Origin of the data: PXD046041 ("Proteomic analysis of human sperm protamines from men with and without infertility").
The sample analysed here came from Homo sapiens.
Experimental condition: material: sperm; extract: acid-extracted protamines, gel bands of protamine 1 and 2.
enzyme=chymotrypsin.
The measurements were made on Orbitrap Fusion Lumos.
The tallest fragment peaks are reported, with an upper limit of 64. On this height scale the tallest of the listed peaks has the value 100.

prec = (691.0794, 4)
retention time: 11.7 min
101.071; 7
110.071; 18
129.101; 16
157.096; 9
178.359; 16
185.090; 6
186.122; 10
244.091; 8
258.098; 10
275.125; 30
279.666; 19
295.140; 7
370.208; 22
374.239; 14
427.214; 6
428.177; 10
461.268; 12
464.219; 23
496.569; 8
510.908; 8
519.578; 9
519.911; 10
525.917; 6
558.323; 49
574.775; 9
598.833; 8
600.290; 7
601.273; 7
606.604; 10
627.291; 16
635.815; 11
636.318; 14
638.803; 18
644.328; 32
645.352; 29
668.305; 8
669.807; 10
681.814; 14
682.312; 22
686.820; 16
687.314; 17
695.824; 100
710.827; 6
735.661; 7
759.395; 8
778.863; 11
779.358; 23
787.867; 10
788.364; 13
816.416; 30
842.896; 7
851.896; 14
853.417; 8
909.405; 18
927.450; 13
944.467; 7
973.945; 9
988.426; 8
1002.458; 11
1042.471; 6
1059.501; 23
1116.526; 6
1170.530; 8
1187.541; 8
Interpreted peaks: 374.239 = y4 | 461.268 = y5 +S | 558.323 = y6 +P | 279.666 = y6(2+) | 645.352 = y7 +S | 759.395 = y8 +N | 816.416 = y9 +G | 944.467 = y10 +Q | 1059.501 = y11 +D | 275.125 = b2 +HH | 853.417 = b8 | 427.214 = b8(2+) | 574.775 = b11(2+) +HGT | 638.803 = b12(2+) +Q | 695.824 = b13(2+) +N | 464.219 = b13(3+) | 496.569 = b14(3+) +P | 787.867 = b15(2+) +S | 851.896 = b16(2+) +Q | 909.405 = b17(2+) +D | 606.604 = b17(3+) | 668.305 = b19(3+) +QG | 927.450 = y10-NH3 | 1042.471 = y11-NH3 | 1170.530 = y12-NH3 | 687.314 = b13-NH3(2+) | 778.863 = b15-H2O(2+) | 779.358 = b15-NH3(2+) | 842.896 = b16-H2O(2+) | 686.820 = precursor-NH3(4+) | 157.096 = int. PS-CO | 185.090 = int. PS | 186.122 = int. KG | 244.091 = int. QD | 370.208 = int. PSGK | 428.177 = int. PSQD | 101.071 = imm(Q) | 110.071 = imm(H) | 788.364 = b15(2+)+i
Proposed peptides:
1. HHKGGQAHHGTQNPSQDQGNSPSGKGL, 99%
Elemental formula: C112H173N43O40
Theoretical neutral mass: 2760.2825 Da
Precursor error: +2.2 ppm
Explained intensity: 70%
Bond coverage: 15 of 26
Protein: Semenogelin-2 (SEMG2, Q02383)
Location: 129-155
Species: Homo sapiens
Peptide ends: one end was not made by the enzyme
Residues the ladder does not order: K3-H8, H9-T11, G24-L27